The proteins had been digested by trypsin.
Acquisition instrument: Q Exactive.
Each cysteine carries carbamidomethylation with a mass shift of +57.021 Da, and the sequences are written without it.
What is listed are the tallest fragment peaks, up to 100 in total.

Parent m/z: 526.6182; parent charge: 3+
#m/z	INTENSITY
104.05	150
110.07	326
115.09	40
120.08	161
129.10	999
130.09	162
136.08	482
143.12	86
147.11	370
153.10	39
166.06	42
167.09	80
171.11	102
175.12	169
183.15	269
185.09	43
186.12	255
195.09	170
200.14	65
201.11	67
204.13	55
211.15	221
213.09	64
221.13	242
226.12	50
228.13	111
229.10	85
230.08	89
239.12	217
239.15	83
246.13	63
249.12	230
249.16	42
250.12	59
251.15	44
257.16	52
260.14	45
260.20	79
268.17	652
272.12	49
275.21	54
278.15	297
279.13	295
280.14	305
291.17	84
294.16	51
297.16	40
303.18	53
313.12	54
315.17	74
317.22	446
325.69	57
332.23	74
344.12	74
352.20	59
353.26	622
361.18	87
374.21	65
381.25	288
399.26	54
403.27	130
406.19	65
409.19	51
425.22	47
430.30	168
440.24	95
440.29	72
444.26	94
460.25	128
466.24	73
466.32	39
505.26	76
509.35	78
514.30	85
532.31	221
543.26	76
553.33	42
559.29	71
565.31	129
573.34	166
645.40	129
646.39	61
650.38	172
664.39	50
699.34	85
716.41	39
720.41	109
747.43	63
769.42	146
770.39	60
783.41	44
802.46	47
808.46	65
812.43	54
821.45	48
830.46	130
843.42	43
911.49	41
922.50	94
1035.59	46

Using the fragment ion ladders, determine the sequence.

The uncharged mass of the precursor at m/z 526.6182 (3+) is 1576.833 Da.

The y ladder begins at 19.018 (water plus a proton) and is read from the C-terminus:
y1 147.11: +128.09 = K
y2 275.21: +128.10 = K
y3 332.23: +57.02 = G
y4 403.27: +71.04 = A
y5 532.31: +129.04 = E
y6 645.40: +113.09 = L/I
y7 808.46: +163.06 = Y
y8 922.50: +114.04 = N
y9 1035.59: +113.09 = L/I
End of the y ladder to MH+: 542.25 = an unread stretch

From a start of one proton (1.007), the b ions read from the N-terminal end:
b2 200.14: +199.13 = a mass that would fit A + K
b3 315.17: +115.03 = D
b5 543.26: +228.09 = a mass that would fit M + P, or N + N
b7 770.39: +227.13 = a mass that would fit A + R, or L/I + N, or Q + V

From these steps alone: [199.13]D[228.09]LNYLEAGKK. L is written for L/I.

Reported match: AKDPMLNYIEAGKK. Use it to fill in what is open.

AK accounts for the 199.13 gap (calc. 199.132).
PM accounts for the 228.09 gap (calc. 228.093).
Total: 1576.828 Da calculated, 1576.833 Da from the precursor.

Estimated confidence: 0.99
What each peak is: {"104.05": "M immonium", "129.10": "y1-H2O", "130.09": "y1-NH3", "136.08": "Y immonium", "147.11": "y1", "200.14": "b2", "275.21": "y2", "297.16": "b3-H2O", "315.17": "b3", "332.23": "y3", "403.27": "y4", "514.30": "y5-H2O", "532.31": "y5", "543.26": "b5", "645.40": "y6", "770.39": "b7", "808.46": "y7", "922.50": "y8", "1035.59": "y9"}